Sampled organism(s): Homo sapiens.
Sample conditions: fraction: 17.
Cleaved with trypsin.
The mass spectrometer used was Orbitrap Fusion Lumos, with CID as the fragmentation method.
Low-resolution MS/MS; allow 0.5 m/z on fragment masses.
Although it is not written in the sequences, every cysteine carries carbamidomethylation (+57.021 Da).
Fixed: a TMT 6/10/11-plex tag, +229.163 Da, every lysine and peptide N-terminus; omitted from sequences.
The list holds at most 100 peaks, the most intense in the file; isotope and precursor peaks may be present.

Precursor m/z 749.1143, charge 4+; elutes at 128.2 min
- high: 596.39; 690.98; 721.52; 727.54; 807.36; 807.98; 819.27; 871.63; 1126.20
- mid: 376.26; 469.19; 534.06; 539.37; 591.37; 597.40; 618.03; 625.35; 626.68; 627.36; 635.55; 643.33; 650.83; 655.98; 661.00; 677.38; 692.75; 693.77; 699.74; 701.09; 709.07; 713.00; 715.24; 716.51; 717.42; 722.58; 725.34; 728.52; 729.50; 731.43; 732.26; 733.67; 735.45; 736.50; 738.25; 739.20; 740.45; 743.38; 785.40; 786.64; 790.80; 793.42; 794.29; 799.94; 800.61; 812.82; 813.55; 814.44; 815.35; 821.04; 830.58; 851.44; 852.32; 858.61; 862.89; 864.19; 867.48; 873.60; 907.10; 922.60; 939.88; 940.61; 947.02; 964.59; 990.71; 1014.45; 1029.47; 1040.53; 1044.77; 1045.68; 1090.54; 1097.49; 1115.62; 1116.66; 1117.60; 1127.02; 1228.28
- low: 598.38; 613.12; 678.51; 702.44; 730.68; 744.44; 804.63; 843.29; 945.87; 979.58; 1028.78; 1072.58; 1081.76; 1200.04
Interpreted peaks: no assignments
First choice: unidentified